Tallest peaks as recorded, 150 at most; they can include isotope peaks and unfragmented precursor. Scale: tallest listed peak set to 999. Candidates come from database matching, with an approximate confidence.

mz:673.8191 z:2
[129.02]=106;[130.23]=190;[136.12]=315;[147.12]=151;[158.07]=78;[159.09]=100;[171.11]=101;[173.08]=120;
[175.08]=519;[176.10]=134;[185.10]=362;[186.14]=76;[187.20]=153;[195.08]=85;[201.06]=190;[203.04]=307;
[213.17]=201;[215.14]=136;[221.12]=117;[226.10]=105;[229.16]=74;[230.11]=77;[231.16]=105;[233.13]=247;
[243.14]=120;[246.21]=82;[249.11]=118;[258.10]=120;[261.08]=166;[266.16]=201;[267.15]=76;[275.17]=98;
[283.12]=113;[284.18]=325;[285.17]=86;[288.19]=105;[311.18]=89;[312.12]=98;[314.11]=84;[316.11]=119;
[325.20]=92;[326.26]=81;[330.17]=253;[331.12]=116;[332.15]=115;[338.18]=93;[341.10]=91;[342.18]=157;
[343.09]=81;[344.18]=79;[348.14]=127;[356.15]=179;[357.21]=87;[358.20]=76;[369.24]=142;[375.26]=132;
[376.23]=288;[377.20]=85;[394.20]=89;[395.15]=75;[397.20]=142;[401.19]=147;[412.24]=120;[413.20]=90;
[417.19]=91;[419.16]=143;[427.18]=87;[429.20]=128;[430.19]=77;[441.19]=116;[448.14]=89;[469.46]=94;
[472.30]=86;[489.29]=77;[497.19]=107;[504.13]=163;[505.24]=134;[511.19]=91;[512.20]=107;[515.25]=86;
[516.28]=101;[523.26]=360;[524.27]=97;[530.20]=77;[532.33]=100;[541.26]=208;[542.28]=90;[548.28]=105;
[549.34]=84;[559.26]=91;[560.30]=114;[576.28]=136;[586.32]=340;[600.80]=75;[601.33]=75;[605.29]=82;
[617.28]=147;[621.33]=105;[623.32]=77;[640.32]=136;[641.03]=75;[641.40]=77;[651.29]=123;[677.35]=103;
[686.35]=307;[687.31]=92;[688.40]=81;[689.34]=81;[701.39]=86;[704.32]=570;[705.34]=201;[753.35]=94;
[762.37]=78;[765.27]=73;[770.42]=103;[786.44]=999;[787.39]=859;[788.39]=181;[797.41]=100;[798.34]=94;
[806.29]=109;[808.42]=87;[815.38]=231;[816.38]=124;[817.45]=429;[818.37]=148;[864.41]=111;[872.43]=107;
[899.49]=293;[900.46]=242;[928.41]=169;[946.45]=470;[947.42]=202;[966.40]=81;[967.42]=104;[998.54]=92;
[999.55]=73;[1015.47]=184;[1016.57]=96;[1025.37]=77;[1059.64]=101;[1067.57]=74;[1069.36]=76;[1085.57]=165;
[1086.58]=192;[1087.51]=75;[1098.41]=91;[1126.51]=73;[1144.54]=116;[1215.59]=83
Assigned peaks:
ion	m/z
y1	147.12
y2	275.17
y3	376.23
y4	523.26
y5	686.35
y6	815.38
y7	928.41
y8	1015.47
y9	1144.54
y10	1215.59
b2	203.04
b3	332.15
b4	419.16
b5	532.33
y2-NH3	258.10
y6-H2O	797.41
y9-H2O	1126.51
b2-H2O	185.10
b3-H2O	314.11
b4-H2O	401.19
b7-H2O	806.29
a2	175.08
imm Y	136.12
y3 iso1	377.20
y4 iso1	524.27
y5 iso1	687.31
y6 iso1	816.38
y8 iso1	1016.57
Possible identities:
- MAESLEYFTQK	99%
Mods: none; Formula: C60H91N13O20S; Error: +0.9 ppm; Share of listed intensity explained: 22%; Bonds covered: 10 of 10; Protein match: Pentapeptide repeat (Tery_0271, Q119S0); Location: 657-667; Order taken from the database: none

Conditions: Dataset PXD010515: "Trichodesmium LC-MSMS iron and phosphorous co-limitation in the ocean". Sample origin: Trichodesmium erythraeum IMS101. Sample details: strain: IMS101. Digestion enzyme: trypsin. The data come from Orbitrap Fusion. Fragment m/z values are accurate only to about 0.5.